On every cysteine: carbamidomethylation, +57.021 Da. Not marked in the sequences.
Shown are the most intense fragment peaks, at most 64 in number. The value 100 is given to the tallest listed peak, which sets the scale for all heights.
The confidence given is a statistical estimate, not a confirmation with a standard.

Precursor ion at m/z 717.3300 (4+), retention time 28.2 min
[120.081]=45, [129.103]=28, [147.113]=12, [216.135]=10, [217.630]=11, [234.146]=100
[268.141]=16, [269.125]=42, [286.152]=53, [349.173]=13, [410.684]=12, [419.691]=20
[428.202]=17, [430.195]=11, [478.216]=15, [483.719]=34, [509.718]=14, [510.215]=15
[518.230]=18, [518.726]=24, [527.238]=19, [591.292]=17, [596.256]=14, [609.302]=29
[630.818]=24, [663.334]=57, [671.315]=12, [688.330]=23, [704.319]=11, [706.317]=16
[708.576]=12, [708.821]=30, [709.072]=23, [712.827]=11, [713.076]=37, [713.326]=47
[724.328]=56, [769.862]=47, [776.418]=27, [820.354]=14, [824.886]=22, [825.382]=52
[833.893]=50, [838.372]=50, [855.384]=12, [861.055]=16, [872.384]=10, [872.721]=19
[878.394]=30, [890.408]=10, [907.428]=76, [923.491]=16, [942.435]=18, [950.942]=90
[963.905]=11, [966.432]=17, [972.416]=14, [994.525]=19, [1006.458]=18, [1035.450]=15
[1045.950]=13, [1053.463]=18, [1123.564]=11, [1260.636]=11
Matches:
* ERPPEDNQSFQYDHEAFLGKEDSK - 99%
Formula: C124H180N34O45
Explained intensity: 87%
Bonds covered: 19 of 23
Protein's organism: Homo sapiens
Observed mass: 2865.291 Da
Interpreted peaks: 234.146 y2, 950.942 y16(2+), 907.428 y15(2+), 663.334 y6, 724.328 b6, 286.152 b2, 825.382 y14-NH3(2+), 833.893 y14(2+), 838.372 b7, 713.326 parent-NH3(4+) 13C, 769.862 y13(2+), 120.081 immonium F, 269.125 b2-NH3, 713.076 parent-NH3(4+), 483.719 b8(2+), 878.394 b22(3+), 609.302 b5, 129.103 y1-H2O, 776.418 y7, 518.726 b9-NH3(2+), 630.818 y11(2+), 688.330 y12(2+), 824.886 y14-H2O(2+), 419.691 b7(2+), 994.525 y9, 527.238 b9(2+), 518.230 b9-H2O(2+), 942.435 y16-NH3(2+), 1006.458 y17-NH3(2+), 1053.463 b9, 591.292 b5-H2O, 966.432 b8, 706.317 b6-H2O, 861.055 y22(3+), 268.141 b2-H2O, 923.491 y8, 1035.450 b9-H2O, 478.216 y4, 972.416 b16(2+), 820.354 b7-H2O, 1045.950 b17(2+), 349.173 y3, 410.684 b7-H2O(2+), 147.113 y1, 712.827 parent-H2O(4+), 1123.564 y10, 1260.636 y11, 430.195 internal GKED, 963.905 b16-NH3(2+), 216.135 y2-H2O

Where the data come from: The specimen is from Homo sapiens. Tandem mass spectra were obtained by HCD.